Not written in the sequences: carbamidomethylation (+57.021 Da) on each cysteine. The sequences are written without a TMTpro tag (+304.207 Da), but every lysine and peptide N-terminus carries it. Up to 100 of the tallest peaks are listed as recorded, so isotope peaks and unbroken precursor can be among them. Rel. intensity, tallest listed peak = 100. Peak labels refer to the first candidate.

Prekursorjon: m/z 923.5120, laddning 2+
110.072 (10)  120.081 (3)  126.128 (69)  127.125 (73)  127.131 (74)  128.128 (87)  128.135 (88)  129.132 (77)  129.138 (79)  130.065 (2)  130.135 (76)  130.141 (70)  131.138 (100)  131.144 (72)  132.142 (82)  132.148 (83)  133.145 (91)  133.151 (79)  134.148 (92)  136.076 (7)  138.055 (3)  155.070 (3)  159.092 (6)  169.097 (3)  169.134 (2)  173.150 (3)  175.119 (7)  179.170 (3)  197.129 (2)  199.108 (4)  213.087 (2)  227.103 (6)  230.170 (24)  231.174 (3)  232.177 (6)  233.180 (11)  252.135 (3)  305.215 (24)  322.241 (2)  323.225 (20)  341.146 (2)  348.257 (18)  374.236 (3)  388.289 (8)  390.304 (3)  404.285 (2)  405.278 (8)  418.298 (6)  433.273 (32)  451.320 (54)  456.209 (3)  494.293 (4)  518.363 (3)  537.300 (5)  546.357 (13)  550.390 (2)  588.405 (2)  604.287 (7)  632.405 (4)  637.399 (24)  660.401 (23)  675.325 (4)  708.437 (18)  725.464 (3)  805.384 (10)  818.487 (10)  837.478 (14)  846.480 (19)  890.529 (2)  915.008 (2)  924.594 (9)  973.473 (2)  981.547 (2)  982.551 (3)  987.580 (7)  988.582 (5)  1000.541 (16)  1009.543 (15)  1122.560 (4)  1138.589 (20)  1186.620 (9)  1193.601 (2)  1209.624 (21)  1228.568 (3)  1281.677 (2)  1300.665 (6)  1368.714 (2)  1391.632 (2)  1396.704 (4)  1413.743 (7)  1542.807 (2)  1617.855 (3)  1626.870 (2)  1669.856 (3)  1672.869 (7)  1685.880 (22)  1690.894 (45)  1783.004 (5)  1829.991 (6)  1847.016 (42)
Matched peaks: y1+ (451.320), y2+ (637.399), y3+ (708.437), y4+ (837.478), y5+ (1000.541), y6+ (1186.620), y7+ (1300.665), y8+ (1413.743), b1+ (433.273), b2+ (546.357), b3+ (660.401), b4+ (846.480), b5+ (1009.543), b6+ (1138.589), b7+ (1209.624), a1+ (405.278), a2+ (518.363), a3+ (632.405), a4+ (818.487), a5+ (981.547), immonium Y (136.076), immonium W (159.092), intact tag (305.215), reporter ion (126.128), reporter ion (127.125), reporter ion (127.131), reporter ion (128.128), reporter ion (128.135), reporter ion (129.132), reporter ion (129.138), reporter ion (130.135), reporter ion (130.141), reporter ion (131.138), reporter ion (131.144), reporter ion (132.142), reporter ion (132.148), reporter ion (133.145), reporter ion (133.151), reporter ion (134.148)
Putative peptide: QLNWYEAWK
Est. probability: 0.99
Other possibilities: none
Formula: C76[13C]14H130N16[15N]4O21
Mass error: +1.3 ppm
Intensity explained: 81%
Bond coverage: 8 of 8
Source protein: Lymphocyte antigen 75 (LY75, A0A9F3W388)
Protein's organism: Python bivittatus
Measured neutral mass: 1845.009 Da
Stretches of unproven order: none

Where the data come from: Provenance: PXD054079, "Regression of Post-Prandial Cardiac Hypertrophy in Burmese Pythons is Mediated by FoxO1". Sample species: Python bivittatus. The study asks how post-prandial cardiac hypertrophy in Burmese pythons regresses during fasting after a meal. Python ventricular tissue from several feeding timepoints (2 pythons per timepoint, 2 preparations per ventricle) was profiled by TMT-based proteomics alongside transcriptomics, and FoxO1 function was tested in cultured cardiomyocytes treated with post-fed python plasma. Experimental condition: material: heart ventricle tissue; mixed: pooled feeding timepoints (TMT multiplex). Proteolytic enzyme: trypsin. What were the spectra measured on? Q Exactive HF-X. The software merged each recognised isotope cluster into one peak at charge 1.